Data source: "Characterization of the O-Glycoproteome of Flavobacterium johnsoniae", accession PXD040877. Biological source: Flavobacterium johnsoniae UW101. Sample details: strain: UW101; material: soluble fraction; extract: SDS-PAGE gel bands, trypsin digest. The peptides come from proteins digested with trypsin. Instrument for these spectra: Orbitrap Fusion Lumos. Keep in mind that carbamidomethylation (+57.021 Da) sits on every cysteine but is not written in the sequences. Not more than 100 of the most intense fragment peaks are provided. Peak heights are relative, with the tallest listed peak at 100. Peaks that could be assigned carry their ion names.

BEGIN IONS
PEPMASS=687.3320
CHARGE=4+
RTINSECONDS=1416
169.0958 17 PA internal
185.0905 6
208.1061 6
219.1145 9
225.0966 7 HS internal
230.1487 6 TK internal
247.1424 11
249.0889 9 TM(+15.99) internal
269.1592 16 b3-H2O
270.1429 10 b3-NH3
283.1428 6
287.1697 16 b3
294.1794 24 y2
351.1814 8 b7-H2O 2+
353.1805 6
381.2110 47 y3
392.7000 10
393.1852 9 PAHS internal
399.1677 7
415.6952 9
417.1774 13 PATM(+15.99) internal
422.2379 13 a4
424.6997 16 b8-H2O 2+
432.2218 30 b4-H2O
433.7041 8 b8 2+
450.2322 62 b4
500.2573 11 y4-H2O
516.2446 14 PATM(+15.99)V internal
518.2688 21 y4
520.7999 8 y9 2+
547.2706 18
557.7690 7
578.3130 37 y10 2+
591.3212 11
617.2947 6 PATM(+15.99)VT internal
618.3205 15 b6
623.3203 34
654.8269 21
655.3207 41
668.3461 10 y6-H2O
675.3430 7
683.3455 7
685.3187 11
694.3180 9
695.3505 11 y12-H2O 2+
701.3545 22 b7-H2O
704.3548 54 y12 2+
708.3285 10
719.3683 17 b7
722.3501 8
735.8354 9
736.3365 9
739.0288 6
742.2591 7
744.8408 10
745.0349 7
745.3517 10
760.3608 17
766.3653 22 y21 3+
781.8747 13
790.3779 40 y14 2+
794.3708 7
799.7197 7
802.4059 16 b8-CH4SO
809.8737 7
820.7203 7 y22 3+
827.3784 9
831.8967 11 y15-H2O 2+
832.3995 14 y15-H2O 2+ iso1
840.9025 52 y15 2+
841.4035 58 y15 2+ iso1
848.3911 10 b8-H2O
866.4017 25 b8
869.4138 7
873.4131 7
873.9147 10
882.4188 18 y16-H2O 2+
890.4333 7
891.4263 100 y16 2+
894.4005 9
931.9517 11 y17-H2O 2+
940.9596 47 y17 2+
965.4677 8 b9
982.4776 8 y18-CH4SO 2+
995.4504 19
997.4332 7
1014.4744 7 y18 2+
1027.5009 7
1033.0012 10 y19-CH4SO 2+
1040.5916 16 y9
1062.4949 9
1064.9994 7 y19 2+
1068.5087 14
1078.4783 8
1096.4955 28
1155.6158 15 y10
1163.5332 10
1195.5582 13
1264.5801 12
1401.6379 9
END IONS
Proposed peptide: GTKYPATM(+15.99)VTTGDHDDRVVPAHSFK, 99%
Molecular formula: C119H184N34O39S; Monoisotopic mass: 2745.3181 Da; Matched intensity: 66%; Bond coverage: 14 of 24; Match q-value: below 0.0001; Precursor neutral mass: 2745.299 Da; Order not shown by the fragments: G1-K3, P5-A6, G12-D13, H14-D15, R17-A21, F24-K25